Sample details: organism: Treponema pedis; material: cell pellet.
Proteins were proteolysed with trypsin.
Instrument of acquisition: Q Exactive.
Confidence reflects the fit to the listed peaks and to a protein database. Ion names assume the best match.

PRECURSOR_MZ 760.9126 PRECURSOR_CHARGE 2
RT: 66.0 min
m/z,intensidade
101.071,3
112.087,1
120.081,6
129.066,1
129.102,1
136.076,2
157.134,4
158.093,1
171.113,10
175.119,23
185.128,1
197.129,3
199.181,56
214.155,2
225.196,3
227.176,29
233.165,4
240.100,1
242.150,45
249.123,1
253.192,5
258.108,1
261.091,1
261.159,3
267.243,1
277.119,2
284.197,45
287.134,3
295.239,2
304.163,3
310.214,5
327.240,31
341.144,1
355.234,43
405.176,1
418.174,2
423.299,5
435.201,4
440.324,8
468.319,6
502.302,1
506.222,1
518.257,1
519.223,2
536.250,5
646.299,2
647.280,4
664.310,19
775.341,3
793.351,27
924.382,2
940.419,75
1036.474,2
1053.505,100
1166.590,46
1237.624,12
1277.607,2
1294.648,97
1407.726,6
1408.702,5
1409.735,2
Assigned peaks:
imm Q 101.071
imm R-17 112.087
imm F 120.081
internal-GA 129.066
internal-AI-28 157.134
y1-17 158.093
internal-LG 171.113
y1 175.119
internal-AI 185.128
a2 199.181
b2 227.176
internal-LF-28 233.165
internal-EQ-18 240.100
internal-LGA 242.150
internal-FE-28 249.123
internal-EQ 258.108
internal-ME 261.091
internal-LF 261.159
internal-FE 277.119
b3 284.197
y2-17 287.134
y2 304.163
a4 327.240
b4 355.234
internal-FEQ 405.176
y3-17 418.174
y3 435.201
a5 440.324
b5 468.319
internal-FEQT 506.222
y4-17 519.223
y4 536.250
y5-18 646.299
y5-17 647.280
y5 664.310
y6-18 775.341
y6 793.351
y7 940.419
y8-17 1036.474
y8 1053.505
y9 1166.590
y10 1237.624
y11 1294.648
y12 1407.726
Ranking:
1) ILGAILFEQTMER (99%)
Chemical formula: C68H113N17O20S; Theoretical neutral mass: 1519.8069 Da; Cleavages seen: 12 of 12; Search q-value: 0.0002